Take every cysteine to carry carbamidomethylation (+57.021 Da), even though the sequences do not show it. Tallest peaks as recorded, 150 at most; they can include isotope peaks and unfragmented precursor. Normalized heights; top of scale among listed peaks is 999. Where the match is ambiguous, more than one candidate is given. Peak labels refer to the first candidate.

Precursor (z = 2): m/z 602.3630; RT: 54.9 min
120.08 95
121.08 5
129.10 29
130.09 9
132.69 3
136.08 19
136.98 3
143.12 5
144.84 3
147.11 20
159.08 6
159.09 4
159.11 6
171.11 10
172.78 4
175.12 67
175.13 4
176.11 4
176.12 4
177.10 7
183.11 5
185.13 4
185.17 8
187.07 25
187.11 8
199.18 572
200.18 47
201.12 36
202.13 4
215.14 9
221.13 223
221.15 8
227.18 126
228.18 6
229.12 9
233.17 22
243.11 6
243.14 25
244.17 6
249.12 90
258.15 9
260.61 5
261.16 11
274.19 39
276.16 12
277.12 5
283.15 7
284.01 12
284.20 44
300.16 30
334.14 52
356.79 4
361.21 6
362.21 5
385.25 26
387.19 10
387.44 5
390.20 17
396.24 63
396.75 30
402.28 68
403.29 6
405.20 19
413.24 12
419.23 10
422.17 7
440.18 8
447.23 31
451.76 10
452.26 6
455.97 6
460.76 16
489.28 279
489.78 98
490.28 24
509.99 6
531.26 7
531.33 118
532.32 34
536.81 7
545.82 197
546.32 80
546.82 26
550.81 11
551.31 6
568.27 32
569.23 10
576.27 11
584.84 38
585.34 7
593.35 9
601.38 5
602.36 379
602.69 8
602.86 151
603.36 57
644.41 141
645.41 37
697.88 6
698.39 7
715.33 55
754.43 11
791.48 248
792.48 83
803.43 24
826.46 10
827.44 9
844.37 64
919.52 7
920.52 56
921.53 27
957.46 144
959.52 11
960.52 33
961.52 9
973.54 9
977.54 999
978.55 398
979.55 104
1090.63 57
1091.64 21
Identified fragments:
- y1 +R, 175.12
- y2 +V, 274.19
- y3 +K, 402.28
- y4 +E, 531.33
- y5 +L, 644.41
- y6 +F, 791.48
- y6^2, 396.24
- y7 +E, 920.52
- y7^2, 460.76
- y8 +G, 977.54
- y8^2, 489.28
- y9 +I, 1090.63
- y9^2, 545.82
- b2 +LI, 227.18
- b3 +G, 284.20
- b4 +E, 413.24
- y7-H2O^2, 451.76
- y8-NH3, 960.52
- y9-H2O^2, 536.81
- a2, 199.18
- precursor-H2O^2, 593.35
- precursor^2, 602.36
- int IG-CO, 143.12
- int GE-CO, 159.08
- int IG, 171.11
- int GE, 187.07
- int LE-CO, 215.14
- int FL-CO, 233.17
- int LE, 243.14
- int EF-CO, 249.12
- int EK, 258.15
- int FL, 261.16
- int EF, 277.12
- int IGE, 300.16
- int GEF, 334.14
- int EFL, 390.20
- int IGEF, 447.23
- Imm-F, 120.08
- Imm-F M+1, 121.08
- y1 M+1, 176.12
- a2 M+1, 200.18
- b2 M+1, 228.18
- y6^2 M+1, 396.75
- y3 M+1, 403.29
- y7-H2O^2 M+1, 452.26
- y8^2 M+1, 489.78
- y8^2 M+2, 490.28
- y9^2 M+1, 546.32
- y9^2 M+2, 546.82
- precursor^2 M+1, 602.86
- precursor^2 M+2, 603.36
- y5 M+1, 645.41
- y6 M+1, 792.48
- y7 M+1, 921.53
- y8 M+1, 978.55
- y8 M+2, 979.55
Best match: LIGEFLEKVR (confidence 99%)
Elemental formula: C56H94N14O15 | Calculated mass: 1202.7023 Da | Error: +7.6 ppm | Explained intensity: 82% | Cleavages seen: 9 of 9 | Protein: mRNA cap guanine-N(7) methyltransferase (RNMT, O43148) | Position in protein: 183-192

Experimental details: Material from Homo sapiens was analysed. Fragmentation was done with HCD.